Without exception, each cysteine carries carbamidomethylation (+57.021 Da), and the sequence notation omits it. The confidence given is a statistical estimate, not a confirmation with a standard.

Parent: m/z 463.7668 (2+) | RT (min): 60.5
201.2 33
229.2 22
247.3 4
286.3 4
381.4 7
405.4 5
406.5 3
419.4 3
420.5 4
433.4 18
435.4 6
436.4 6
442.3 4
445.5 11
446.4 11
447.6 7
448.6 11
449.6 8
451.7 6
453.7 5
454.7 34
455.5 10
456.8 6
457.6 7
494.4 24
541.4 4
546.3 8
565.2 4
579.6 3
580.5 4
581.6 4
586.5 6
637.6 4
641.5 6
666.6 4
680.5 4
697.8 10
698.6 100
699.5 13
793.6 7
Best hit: DIGFIK[Label:13C(6)]LD
Match confidence: 0.99
Close rivals: none close
Modified residues: a heavy SILAC label on K6 | Molecular formula: C37[13C]6H69N9O13 | Calculated mass: 925.5216 Da | Precursor mass error: -2.8 ppm | Explained intensity: 62% | Bonds covered: 5 of 7 | From protein: Small ribosomal subunit protein uS14 (RPS29, P62273) | Protein's organism: Homo sapiens | Order not shown by the fragments: D1-I2, L7-D8
Annotation: a2 (201.2), b2 (229.2), y2 (247.3), b3 (286.3), y3 (381.4), b4 (433.4), precursor-H2O++ (454.7), y4 (494.4), b5 (546.3), y5 (641.5), y6 (698.6), y6 M+1 (699.5)

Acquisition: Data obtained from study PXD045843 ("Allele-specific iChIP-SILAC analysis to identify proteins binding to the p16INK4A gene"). Sample origin: Homo sapiens. Conditions of this sample: strain: HCT116; material: cells; treatment: anti-FLAG immunoprecipitation (iChIP of p16INK4A locus). Peptides were generated by digestion with trypsin. MS instrument: LTQ Orbitrap Velos | fragmentation: CID. The fragment scans are low resolution (about ±0.5 m/z).